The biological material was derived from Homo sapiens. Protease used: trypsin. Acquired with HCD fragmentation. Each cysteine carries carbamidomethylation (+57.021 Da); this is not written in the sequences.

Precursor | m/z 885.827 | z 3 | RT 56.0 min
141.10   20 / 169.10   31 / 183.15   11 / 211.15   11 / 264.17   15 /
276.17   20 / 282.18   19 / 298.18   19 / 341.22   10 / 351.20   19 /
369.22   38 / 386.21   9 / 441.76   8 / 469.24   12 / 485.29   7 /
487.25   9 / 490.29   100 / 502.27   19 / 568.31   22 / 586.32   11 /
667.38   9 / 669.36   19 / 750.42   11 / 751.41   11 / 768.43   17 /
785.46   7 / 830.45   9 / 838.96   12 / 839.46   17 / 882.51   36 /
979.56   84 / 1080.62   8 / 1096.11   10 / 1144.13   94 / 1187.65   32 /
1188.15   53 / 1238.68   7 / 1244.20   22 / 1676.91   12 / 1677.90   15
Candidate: APLSPSLNSRPSPISATPPALVPETR
Reliability: good, 90%
Modified residues: none | Theoretical neutral mass: 2654.4392 Da | Backbone bonds with an ion: 11 of 25 | Source protein: F-box only protein 42 (FBXO42, Q6P3S6) | Location: 362-387 | Protein's organism: Homo sapiens | Residues whose order the peaks leave open: A1-P2, P5-P11, S12-I14, S15-A16, A20-V22, P23-E24, T25-R26
Labelled peaks: 490.29 y9^2, 1144.13 y22^2, 979.56 y9, 1188.15 y23^2 iso1, 369.22 b4, 882.51 y8, 1187.65 y23^2, 169.10 b2, 1244.20 y24^2, 276.17 y2, 141.10 a2, 502.27 y4, 282.18 b3, 298.18 int. PLS, 351.20 b4-18, 839.46 b17^2 iso1, 768.43 y15^2, 1677.90 b17 iso1, 264.17 b3-18, 838.96 b17^2, 1676.91 b17, 211.15 int. PL, 183.15 int. PL-28, 341.22 a4, 667.38 y13-18^2, 1080.62 y10, 441.76 y8^2, 1238.68 y12, 785.46 y7